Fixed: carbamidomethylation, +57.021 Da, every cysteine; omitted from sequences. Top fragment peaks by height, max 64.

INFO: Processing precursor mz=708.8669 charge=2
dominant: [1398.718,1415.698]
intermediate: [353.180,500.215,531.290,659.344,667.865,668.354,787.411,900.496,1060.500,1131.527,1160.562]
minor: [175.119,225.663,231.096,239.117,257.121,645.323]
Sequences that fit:
#1 QQLM[Oxidation]LQQQLDR: 99%
Theoretical neutral mass: 1415.7191 Da
Explained intensity: 30%
Backbone bonds with an ion: 6 of 10
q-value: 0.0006
Protein match: RE72291p (GM130, Q8IGK8)
Neutral mass: 1415.719 Da
Labelled peaks: 787.411 = y6; 900.496 = y7; 500.215 = b4-NH3; 659.344 = y5; 353.180 = b3-NH3; 531.290 = y4; 175.119 = y1; 239.117 = b2-H2O; 257.121 = b2

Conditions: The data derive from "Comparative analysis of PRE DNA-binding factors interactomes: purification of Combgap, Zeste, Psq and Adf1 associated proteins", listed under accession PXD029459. Sample organism: Drosophila melanogaster. Sample details: strain: S2 cells; material: nuclear extract; extract: immunoprecipitation eluate. Protease for the digest: trypsin. For these measurements the instrument was Orbitrap Fusion Lumos.